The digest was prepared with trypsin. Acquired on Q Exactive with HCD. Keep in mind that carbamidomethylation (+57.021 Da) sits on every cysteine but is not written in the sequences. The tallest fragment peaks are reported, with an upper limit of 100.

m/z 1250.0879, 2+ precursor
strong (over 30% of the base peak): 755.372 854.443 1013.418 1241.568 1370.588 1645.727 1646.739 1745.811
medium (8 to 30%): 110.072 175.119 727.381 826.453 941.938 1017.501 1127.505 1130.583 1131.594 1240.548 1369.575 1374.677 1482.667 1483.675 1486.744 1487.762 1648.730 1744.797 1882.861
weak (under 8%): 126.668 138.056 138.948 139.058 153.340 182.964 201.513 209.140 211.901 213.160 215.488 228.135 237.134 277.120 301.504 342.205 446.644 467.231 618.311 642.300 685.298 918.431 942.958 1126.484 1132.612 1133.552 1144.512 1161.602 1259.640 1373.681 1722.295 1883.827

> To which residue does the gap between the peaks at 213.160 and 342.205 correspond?
The two peaks differ by 129.045; this matches glutamate (E), residue mass 129.043.

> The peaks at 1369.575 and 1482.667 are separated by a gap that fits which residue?
That is a gap of 113.092, so it matches leucine or isoleucine (L/I) (residue mass 113.084).

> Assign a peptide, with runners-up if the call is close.
1. VLEFEHVYLENLPCASMYER, confident, 99%

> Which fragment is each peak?
- 1013.418: y8
- 755.372: b6
- 854.443: b7
- 1645.727: y13
- 1241.568: p-17(2+)
- 1370.588: y11 iso1
- 1483.675: y12 iso1
- 1017.501: b8
- 1482.667: y12
- 1369.575: y11
- 727.381: a6
- 1486.744: b12
- 1240.548: y10
- 175.119: y1
- 110.072: immonium H
- 1744.797: y14
- 1130.583: b9
- 685.298: y5
- 213.160: b2
- 618.311: b5
- 209.140: internal HV-28
- 342.205: b3
- 1373.681: b11
- 1126.484: y9
- 237.134: internal HV
- 1259.640: b10
- 277.120: internal EF
- 467.231: y3
- 942.958: b16-17(2+)
- 228.135: internal NL